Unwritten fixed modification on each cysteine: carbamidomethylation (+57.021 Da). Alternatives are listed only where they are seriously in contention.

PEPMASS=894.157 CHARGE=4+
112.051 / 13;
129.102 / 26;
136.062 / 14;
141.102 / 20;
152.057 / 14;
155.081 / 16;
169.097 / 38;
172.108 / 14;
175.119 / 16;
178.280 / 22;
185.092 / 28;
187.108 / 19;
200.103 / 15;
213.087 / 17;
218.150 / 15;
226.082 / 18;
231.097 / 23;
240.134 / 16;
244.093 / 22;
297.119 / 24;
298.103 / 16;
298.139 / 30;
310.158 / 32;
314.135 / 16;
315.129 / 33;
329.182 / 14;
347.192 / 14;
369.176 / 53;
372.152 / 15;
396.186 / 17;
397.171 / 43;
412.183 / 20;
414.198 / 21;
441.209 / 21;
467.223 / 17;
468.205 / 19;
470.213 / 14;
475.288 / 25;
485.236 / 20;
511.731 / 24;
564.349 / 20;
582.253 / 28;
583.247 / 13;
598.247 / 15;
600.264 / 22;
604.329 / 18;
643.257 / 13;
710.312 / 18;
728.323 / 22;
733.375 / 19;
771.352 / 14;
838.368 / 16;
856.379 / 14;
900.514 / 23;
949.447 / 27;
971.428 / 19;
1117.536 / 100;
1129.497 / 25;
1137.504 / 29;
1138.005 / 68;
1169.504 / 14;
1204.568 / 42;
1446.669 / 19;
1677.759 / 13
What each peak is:
m/z 218.150: y2
m/z 347.192: y3
m/z 475.288: y4
m/z 604.329: y5
m/z 733.375: y6
m/z 949.447: y8
m/z 1117.536: y10
m/z 1204.568: y11
m/z 1446.669: y13
m/z 1137.504: y21 2+
m/z 200.103: b2
m/z 315.129: b3
m/z 414.198: b4
m/z 485.236: b5
m/z 600.264: b6
m/z 728.323: b7
m/z 856.379: b8
m/z 129.102: y1-H2O
m/z 329.182: y3-H2O
m/z 297.119: b3-H2O
m/z 298.103: b3-NH3
m/z 396.186: b4-H2O
m/z 397.171: b4-NH3
m/z 467.223: b5-H2O
m/z 468.205: b5-NH3
m/z 582.253: b6-H2O
m/z 710.312: b7-H2O
m/z 838.368: b8-H2O
m/z 1169.504: b11-H2O
m/z 172.108: a2
m/z 141.102: int(PA-CO)
m/z 169.097: int(PA)
m/z 185.092: int(SP)
m/z 213.087: int(TE-H2O)
m/z 231.097: int(TE)
m/z 244.093: int(DQ)
m/z 298.139: int(PAE)
m/z 372.152: int(DQQ)
m/z 412.183: int(PAEN)
m/z 598.247: int(PAENGE)
m/z 643.257: int(PASEEE)
m/z 1138.005: y21 2+ isotope
Candidate sequences:
1. QADVADQQTTELPAENGETENQSPASEEEKEAK (confidence 0.99)
Formula: C144H229N41O65
Calculated mass: 3572.5874 Da
Explained intensity: 70%
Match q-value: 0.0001
Protein's organism: Mus musculus
Observed mass: 3572.599 Da

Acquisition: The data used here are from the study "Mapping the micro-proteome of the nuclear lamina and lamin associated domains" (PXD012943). The analysed material came from Mus musculus. Proximity labelling (BioID with BioSITe peptide enrichment) in mouse fibroblasts maps proteins at the nuclear lamina and lamin-associated domains (LADs). Cells expressing BirA-m6A-tracer with DD-Dam-LMNB1 were grown with or without shield-1 ligand, and compared with LAP2β-BioID and BirA-m6A-tracer-only controls. Digest: trypsin. Instrument: LTQ Orbitrap, HCD.